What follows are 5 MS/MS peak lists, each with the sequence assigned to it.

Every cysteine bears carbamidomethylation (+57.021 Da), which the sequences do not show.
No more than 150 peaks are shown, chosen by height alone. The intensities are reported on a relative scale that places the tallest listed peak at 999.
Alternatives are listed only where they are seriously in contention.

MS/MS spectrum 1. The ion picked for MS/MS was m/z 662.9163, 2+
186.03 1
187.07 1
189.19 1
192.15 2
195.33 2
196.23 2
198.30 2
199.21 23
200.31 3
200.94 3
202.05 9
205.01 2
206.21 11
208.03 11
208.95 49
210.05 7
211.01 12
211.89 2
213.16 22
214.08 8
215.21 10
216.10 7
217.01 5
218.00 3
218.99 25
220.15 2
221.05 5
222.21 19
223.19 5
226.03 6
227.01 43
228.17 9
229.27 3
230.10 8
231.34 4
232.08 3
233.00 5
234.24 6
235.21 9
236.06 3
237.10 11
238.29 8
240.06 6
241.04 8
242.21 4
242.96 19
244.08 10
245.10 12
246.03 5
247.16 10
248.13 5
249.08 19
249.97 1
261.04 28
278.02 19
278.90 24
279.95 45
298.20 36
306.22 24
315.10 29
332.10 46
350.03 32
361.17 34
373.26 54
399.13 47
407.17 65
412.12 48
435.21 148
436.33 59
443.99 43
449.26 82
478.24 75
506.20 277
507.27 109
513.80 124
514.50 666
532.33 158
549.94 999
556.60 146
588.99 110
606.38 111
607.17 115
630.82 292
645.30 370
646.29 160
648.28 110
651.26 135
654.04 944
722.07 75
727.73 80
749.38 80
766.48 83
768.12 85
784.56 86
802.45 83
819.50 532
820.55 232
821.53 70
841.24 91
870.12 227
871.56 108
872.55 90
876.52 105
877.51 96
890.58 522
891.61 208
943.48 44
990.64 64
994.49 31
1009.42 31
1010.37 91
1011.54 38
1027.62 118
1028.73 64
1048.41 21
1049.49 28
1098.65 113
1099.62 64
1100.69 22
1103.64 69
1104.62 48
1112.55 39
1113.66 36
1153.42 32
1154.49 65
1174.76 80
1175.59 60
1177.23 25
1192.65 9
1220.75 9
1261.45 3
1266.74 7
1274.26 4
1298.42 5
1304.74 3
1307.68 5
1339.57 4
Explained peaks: {"449.26": "y4", "819.50": "y8", "890.58": "y9", "1027.62": "y10", "514.50": "y10++", "1098.65": "y11", "549.94": "y11++", "606.38": "y12++", "298.20": "b3", "435.21": "b4", "506.20": "b5", "876.52": "b9", "990.64": "b10", "1103.64": "b11", "1174.76": "b12", "802.45": "y8-NH3", "199.21": "a2", "407.17": "a4", "478.24": "a5", "654.04": "precursor-H2O++", "436.33": "b4 isotope", "507.27": "b5 isotope", "820.55": "y8 isotope", "891.61": "y9 isotope", "1028.73": "y10 isotope", "1099.62": "y11 isotope", "1104.62": "b11 isotope", "1175.59": "b12 isotope"}
Proposed peptide: LIAHAGSLLNLAK[Label:2H(4)]
Assignment confidence: firm, 99%

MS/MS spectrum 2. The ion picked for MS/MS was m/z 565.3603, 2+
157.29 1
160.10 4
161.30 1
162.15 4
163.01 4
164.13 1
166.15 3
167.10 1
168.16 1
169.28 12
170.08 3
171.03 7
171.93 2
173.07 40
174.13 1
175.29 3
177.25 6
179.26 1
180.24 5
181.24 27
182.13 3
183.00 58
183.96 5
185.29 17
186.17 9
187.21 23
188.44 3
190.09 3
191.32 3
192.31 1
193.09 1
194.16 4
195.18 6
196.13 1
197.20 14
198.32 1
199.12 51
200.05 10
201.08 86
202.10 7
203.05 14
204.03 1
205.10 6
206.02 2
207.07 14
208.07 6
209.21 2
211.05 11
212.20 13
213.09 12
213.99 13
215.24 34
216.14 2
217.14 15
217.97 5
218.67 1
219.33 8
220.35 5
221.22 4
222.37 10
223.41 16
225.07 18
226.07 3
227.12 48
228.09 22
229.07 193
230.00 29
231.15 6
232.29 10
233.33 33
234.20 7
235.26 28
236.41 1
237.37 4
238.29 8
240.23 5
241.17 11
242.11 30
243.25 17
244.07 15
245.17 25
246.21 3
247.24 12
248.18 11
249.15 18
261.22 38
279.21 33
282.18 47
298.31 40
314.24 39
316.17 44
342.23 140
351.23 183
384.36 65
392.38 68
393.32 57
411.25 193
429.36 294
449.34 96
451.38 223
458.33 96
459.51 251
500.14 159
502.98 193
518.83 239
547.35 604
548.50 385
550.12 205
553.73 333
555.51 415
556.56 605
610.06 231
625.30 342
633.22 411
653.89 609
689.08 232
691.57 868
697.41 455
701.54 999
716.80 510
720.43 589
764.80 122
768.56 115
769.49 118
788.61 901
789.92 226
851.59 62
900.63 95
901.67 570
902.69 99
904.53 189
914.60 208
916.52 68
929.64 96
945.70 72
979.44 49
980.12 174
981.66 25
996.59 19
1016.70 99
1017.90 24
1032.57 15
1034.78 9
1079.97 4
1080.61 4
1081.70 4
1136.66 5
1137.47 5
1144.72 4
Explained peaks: {"279.21": "y2", "392.38": "y3", "701.54": "y6", "351.23": "y6++", "788.61": "y7", "901.67": "y8", "451.38": "y8++", "1016.70": "y9", "229.07": "b2", "342.23": "b3", "429.36": "b4", "625.30": "b6", "851.59": "b8", "261.22": "y2-H2O", "411.25": "b4-H2O", "720.43": "b7-H2O", "201.08": "a2", "314.24": "a3", "556.56": "precursor-H2O++", "902.69": "y8 isotope"}
Proposed peptide: IDISPVLLQK[Label:2H(4)]
Assignment confidence: firm, 99%

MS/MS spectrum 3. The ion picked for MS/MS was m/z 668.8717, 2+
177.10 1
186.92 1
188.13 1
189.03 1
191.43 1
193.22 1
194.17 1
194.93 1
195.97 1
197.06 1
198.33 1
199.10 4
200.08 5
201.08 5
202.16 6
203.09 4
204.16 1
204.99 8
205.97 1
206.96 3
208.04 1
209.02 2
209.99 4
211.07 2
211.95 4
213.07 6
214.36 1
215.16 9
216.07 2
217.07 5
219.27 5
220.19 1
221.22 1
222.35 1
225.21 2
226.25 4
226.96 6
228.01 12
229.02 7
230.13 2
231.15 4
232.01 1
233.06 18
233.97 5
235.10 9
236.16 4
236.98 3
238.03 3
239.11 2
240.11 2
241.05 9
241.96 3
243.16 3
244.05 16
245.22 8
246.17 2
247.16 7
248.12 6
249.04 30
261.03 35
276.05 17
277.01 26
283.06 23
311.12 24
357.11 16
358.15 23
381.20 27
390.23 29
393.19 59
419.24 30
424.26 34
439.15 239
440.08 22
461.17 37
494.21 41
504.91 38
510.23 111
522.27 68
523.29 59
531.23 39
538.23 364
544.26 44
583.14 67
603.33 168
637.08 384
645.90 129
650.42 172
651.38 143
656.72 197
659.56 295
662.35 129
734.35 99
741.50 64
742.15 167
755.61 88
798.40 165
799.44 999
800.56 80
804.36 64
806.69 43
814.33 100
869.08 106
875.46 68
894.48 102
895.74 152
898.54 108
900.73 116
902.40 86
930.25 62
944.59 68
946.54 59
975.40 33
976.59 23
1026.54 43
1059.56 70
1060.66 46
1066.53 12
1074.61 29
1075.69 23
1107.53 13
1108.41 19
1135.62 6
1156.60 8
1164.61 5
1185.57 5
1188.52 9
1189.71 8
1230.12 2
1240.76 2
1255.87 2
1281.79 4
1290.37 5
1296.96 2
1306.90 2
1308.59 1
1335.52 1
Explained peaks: {"393.19": "y3", "603.33": "y5", "799.44": "y7", "898.54": "y8", "1026.54": "y9", "311.12": "b2", "439.15": "b3", "538.23": "b4", "734.35": "b6", "944.59": "b8", "814.33": "b7-NH3", "283.06": "a2", "510.23": "a4", "440.08": "b3 isotope", "800.56": "y7 isotope"}
Proposed peptide: FYQVPVPLPDR[Label:13C(6)]
Assignment confidence: firm, 98%

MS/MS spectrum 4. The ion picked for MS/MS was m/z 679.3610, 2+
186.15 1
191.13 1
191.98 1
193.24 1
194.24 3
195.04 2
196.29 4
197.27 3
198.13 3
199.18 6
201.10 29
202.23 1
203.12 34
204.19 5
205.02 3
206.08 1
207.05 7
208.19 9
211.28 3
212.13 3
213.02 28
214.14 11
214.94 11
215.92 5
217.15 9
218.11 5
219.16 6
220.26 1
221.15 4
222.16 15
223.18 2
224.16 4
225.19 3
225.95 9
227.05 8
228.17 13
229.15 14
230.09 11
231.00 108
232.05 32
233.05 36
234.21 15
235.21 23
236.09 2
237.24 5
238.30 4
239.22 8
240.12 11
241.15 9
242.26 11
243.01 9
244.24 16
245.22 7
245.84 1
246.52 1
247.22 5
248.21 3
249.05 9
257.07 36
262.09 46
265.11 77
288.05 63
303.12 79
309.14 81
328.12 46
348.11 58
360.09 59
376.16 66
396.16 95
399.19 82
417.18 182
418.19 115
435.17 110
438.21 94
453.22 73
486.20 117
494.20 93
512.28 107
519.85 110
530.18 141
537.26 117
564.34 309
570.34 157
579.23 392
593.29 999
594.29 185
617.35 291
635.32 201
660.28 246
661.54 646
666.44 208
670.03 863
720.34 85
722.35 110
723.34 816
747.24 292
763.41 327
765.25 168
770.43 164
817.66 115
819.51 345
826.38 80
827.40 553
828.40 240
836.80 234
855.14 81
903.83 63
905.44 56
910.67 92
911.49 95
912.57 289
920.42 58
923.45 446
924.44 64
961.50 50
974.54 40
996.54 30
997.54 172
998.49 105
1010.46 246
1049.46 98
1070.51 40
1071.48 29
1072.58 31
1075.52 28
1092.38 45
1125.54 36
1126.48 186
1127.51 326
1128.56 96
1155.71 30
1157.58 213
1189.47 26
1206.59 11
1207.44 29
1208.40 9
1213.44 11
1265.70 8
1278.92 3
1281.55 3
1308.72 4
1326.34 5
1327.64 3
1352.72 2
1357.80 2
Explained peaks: {"309.14": "y3", "438.21": "y4", "537.26": "y5", "666.44": "y6", "723.34": "y7", "923.45": "y9", "1010.46": "y10", "1157.58": "y11", "579.23": "y11++", "201.10": "b2", "348.11": "b3", "435.17": "b4", "635.32": "b6", "920.42": "b9", "1049.46": "b10", "1207.44": "b12", "905.44": "y9-H2O", "453.22": "y9-H2O++", "417.18": "b4-H2O", "617.35": "b6-H2O", "1189.47": "b12-H2O", "494.20": "a5", "670.03": "precursor-H2O++", "924.44": "y9 isotope", "1208.40": "b12 isotope"}
Proposed peptide: SLFSSIGEVESAK[Label:2H(4)]
Assignment confidence: firm, 99%

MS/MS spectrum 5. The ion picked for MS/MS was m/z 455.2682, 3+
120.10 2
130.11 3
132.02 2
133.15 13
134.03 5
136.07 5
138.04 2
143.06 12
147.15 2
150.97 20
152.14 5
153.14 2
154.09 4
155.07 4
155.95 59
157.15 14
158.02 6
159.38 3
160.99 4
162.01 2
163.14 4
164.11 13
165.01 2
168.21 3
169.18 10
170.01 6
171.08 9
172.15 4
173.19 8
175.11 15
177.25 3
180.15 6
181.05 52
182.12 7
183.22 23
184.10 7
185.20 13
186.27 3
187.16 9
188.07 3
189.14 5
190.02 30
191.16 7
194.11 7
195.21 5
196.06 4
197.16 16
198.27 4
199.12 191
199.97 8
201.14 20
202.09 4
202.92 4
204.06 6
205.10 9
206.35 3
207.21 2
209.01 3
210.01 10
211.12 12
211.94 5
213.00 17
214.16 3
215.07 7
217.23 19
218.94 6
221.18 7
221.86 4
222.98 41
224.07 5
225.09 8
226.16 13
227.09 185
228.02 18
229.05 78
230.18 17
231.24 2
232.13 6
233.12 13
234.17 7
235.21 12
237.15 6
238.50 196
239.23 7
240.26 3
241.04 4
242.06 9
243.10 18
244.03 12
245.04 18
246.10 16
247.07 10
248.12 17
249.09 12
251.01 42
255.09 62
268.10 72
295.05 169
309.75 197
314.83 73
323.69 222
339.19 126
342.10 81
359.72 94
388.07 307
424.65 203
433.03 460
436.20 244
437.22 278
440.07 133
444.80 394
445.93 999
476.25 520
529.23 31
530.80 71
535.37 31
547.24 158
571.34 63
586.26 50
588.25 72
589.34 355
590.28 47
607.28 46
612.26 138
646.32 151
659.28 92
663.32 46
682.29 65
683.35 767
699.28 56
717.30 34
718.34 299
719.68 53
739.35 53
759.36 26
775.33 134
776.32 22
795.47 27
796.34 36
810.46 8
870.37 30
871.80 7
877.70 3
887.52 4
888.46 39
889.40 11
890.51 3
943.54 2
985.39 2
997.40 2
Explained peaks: {"476.25": "y4", "589.34": "y5", "295.05": "y5++", "718.34": "y6", "359.72": "y6++", "547.24": "b5", "646.32": "b6", "323.69": "b6++", "775.33": "b7", "388.07": "b7++", "888.46": "b8", "444.80": "b8++", "607.28": "b11++", "571.34": "y5-H2O", "590.28": "y5 isotope", "776.32": "b7 isotope", "889.40": "b8 isotope"}
Proposed peptide: GK[Label:2H(4)]VEEVELPVEK[Label:2H(4)]
Assignment confidence: firm, 99%

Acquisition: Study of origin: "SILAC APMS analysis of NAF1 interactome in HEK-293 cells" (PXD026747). The biological source of the sample is Homo sapiens. Affinity purification of GFP-tagged H/ACA RNP proteins (NAF1, NHP2, GAR1) from inducible HEK293 cells with SILAC labelling against control cells without the tagged protein. The aim is to map the interactome and the assembly intermediates of box H/ACA RNPs. Protease for the digest: trypsin. Instrument for these spectra: LTQ Orbitrap Elite. MS2 resolution: low (0.5 m/z tolerance).